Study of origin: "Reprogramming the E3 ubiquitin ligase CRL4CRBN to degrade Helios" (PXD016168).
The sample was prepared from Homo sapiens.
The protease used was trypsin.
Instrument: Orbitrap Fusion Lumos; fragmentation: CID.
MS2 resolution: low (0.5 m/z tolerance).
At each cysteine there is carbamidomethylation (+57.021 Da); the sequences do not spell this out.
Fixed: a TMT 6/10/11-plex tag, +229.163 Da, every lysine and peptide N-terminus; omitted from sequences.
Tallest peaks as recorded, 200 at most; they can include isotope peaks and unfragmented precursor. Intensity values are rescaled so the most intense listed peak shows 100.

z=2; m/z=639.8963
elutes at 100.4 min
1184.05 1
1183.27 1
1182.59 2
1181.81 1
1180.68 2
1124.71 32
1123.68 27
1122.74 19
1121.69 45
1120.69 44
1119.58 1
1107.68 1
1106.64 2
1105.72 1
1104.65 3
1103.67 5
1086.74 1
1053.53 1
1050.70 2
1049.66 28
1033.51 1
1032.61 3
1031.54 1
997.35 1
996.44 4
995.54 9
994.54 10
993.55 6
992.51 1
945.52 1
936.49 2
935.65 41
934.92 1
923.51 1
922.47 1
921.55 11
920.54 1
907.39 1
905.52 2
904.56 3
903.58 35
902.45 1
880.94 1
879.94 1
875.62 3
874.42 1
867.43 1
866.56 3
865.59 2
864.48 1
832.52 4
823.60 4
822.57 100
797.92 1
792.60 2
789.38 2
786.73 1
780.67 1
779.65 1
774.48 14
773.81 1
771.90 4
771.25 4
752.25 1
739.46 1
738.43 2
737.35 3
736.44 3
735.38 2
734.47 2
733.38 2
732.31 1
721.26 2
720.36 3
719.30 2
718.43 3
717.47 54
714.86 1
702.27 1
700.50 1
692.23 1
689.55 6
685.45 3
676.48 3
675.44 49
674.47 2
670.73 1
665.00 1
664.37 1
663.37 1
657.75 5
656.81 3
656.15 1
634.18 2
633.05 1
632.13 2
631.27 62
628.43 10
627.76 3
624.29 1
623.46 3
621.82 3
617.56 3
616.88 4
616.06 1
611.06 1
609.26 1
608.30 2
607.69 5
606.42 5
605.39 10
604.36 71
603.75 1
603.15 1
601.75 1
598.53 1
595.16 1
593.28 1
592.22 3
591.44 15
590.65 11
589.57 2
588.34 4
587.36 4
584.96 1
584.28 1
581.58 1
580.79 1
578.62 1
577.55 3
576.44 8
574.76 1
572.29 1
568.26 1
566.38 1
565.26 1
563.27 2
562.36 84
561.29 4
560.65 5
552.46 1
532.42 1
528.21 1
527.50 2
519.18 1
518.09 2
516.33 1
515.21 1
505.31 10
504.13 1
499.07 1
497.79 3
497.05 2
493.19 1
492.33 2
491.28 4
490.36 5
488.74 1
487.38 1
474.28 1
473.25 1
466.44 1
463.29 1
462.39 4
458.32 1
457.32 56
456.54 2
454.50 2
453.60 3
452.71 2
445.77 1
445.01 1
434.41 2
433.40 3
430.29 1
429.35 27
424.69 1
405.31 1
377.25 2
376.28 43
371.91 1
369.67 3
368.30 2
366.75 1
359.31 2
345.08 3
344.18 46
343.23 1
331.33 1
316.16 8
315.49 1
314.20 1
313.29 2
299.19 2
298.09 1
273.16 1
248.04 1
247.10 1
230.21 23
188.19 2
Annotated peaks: 376.28 y1 +K, 505.31 y2 +E, 562.36 y3 +G, 675.44 y4 +L, 822.57 y5 +F, 935.65 y6 +I, 344.18 b1 +N, 457.32 b2 +I, 604.36 b3 +F, 717.47 b4 +L, 774.48 b5 +G, 903.58 b6 +E, 587.36 b3-NH3, 316.16 a1, 429.35 a2, 576.44 a3, 631.27 prec-H2O++, 377.25 y1 M+1, 458.32 b2 M+1, 563.27 y3 M+1, 605.39 b3 M+1, 676.48 y4 M+1, 718.43 b4 M+1, 823.60 y5 M+1, 904.56 b6 M+1, 936.49 y6 M+1
Rank 1: NIFLGEK
Conf.: 99%
PTMs: only the fixed ones
Molecular formula: C54[13C]8H101N11[15N]2O15
Calculated mass: 1277.7749 Da
Precursor error: +2.4 ppm
Measured neutral mass: 1277.778 Da